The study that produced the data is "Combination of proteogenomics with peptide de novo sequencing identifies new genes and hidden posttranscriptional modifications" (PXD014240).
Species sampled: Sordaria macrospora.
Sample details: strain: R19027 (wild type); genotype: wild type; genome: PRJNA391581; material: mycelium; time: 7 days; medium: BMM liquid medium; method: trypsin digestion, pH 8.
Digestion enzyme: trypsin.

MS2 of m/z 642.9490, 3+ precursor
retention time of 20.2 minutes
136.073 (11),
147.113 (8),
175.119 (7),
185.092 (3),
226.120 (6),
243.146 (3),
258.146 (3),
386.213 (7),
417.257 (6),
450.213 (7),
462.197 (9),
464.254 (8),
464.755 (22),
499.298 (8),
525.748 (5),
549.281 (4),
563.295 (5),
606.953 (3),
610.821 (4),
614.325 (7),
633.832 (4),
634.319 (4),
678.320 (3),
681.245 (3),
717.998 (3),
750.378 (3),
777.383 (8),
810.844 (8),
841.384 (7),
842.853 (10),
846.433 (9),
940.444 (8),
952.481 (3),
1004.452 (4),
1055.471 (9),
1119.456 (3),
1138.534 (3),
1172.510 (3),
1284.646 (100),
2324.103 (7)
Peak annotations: 175.119 = y1 +R; 450.213 = y4 +GAM[+15.9949]; 563.295 = y5 +I; 678.320 = y6 +D; 841.384 = y7 +Y; 1004.452 = y8 +Y; 842.853 = y14++; 243.146 = b2 +KN; 462.197 = b8++; 386.213 = y4-CH4SO; 499.298 = y5-CH4SO; 614.325 = y6-CH4SO; 226.120 = b2-NH3; 681.245 = internal-PDSEHD; 136.073 = imm. Y
Call: KNPDSEHDYYDIGAM[+15.9949]R
Estimated probability: 0.99
Calculated mass: 1925.8214 Da; Mass error: +2.0 ppm; Intensity explained: 29%; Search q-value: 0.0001; Species: Sordaria macrospora